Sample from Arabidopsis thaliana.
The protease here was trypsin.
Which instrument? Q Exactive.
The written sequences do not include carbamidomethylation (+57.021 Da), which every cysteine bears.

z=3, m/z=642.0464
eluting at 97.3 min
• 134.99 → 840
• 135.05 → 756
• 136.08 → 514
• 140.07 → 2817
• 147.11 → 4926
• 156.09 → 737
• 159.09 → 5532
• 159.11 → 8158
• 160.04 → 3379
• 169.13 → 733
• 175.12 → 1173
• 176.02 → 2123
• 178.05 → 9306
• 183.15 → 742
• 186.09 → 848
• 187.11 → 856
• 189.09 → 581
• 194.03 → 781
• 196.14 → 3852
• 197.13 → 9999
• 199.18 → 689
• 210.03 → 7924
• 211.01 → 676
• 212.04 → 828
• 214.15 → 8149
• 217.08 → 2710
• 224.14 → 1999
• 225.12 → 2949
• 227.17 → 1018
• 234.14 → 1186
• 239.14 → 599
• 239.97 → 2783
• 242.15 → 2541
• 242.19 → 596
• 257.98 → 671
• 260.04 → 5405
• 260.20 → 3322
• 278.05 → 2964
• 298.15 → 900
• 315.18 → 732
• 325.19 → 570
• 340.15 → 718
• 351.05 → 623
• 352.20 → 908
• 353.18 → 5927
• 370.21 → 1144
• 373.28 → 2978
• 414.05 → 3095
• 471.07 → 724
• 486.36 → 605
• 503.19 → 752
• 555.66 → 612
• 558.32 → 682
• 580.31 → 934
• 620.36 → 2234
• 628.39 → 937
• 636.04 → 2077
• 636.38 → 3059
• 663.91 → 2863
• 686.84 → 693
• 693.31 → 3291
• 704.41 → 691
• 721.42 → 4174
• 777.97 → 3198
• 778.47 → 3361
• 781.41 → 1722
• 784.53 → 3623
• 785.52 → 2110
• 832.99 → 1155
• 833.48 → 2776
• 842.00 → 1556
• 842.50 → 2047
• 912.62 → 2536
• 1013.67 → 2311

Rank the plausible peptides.
QIQLDANQTKGQLLLLK
ID confidence: 99%
Other candidates: none close

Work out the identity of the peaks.
147.11 y1, 214.15 a2, 224.14 b2-H2O, 225.12 b2-NH3, 242.15 b2, 242.19 y2-H2O, 260.20 y2, 352.20 b3-H2O, 353.18 b3-NH3, 370.21 b3, 373.28 y3, 486.36 y4, 580.31 b5-H2O, 628.39 y11 2+, 636.04 precursor-H2O 3+, 636.38 precursor-H2O 3+ M+1, 663.91 y12 2+, 721.42 y13 2+, 777.97 y14 2+, 778.47 y14 2+ M+1, 784.53 y7, 832.99 y15-H2O 2+, 833.48 y15-NH3 2+, 842.00 y15 2+, 842.50 y15 2+ M+1, 912.62 y8, 1013.67 y9

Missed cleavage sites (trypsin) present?
The chain stayed uncut after K10, which makes 1.

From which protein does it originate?
Protein CHUP1, chloroplastic (CHUP1, Q9LI74), residues 223 to 239; it is shared, with other genes numbering 3.

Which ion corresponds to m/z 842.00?
The ion observed at m/z 842.00 is y15 2+. It represents the last 15 residues (QLDANQTKGQLLLLK), charge 2+.

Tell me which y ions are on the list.
y1, y2, y3, y4, y7, y8, y9, y11, y12, y13, y14 and y15.